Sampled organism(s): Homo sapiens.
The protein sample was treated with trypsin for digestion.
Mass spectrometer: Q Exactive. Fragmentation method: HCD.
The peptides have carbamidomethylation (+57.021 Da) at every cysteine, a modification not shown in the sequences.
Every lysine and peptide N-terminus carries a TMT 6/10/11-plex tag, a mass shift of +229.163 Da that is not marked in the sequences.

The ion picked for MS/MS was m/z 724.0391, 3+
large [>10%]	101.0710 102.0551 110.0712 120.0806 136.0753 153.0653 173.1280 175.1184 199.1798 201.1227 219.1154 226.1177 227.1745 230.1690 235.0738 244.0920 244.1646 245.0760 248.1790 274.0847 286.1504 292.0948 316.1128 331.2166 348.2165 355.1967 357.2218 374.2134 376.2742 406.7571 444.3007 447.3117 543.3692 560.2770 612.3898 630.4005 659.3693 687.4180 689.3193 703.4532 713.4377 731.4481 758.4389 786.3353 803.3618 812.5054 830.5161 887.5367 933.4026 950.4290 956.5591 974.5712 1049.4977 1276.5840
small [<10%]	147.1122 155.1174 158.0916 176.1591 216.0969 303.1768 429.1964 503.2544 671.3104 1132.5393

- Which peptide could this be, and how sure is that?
  TLVSTVGSM[+15.9949]VFNEGEAQR - 99%

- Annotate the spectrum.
  Q immonium = 101.0710; E immonium = 102.0551; F immonium = 120.0806; y1-NH3 = 158.0916; int TV-CO = 173.1280; y1 = 175.1184; int TV = 201.1227; int NE-CO = 216.0969; intact tag = 230.1690; int SM[+15.9949] = 235.0738; int NE = 244.0920; int GSM[+15.9949]-H2O = 274.0847; y2-NH3 = 286.1504; int GSM[+15.9949] = 292.0948; y2 = 303.1768; int EGE = 316.1128; b1 = 331.2166; y3 = 374.2134; b2 = 444.3007; y4 = 503.2544; b3 = 543.3692; y5 = 560.2770; b4-H2O = 612.3898; b4 = 630.4005; y6-H2O = 671.3104; y6 = 689.3193; a5 = 703.4532; b5-H2O = 713.4377; b5 = 731.4481; y7-NH3 = 786.3353; y7 = 803.3618; b6-H2O = 812.5054; b6 = 830.5161; b7 = 887.5367; y8-NH3 = 933.4026; y8 = 950.4290; b8-H2O = 956.5591; b8 = 974.5712; y9 = 1049.4977; y10-CH4SO = 1132.5393; y12-CH4SO = 1276.5840

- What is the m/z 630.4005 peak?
  m/z 630.4005, ion b4, the first 4 residues (TLVS), charge 1+.

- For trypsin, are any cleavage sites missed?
  Missed cleavages: none.

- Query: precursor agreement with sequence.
  The computed m/z is 724.0386; the error is therefore +0.7 ppm.